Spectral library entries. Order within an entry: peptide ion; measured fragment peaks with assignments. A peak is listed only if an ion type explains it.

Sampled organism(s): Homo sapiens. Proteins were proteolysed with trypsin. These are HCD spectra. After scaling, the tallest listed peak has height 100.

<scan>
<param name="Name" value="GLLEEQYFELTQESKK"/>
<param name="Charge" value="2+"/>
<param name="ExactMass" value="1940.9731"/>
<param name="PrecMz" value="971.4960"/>
<mz>101.071 129.102 143.118 147.112 171.112 243.134 284.197 362.241 372.176 385.244 413.239 491.283 514.289 542.283 619.341 670.340 720.391 765.372 820.893 829.903 833.476 886.442 962.980 1109.579 1272.646 1383.665 1400.705 1529.748 1658.779</mz>
<I>12 26 8 18 28 27 48 25 15 15 22 18 7 18 20 21 42 20 15 31 36 56 41 100 75 21 45 36 19</I>
<ann>"imm(Q)" "y1-H2O" "a2" "y1" "b2" "internal LE" "b3" "y3" "internal LEE" "a4" "b4" "y4" "a5" "b5" "y5" "b6" "y6" "y12++" "y13-H2O++" "y13++" "y7" "y14++" "precursor-NH3++" "y9" "y10" "y11-NH3" "y11" "y12" "y13"</ann>
</scan>
Certainty: near certain, 99%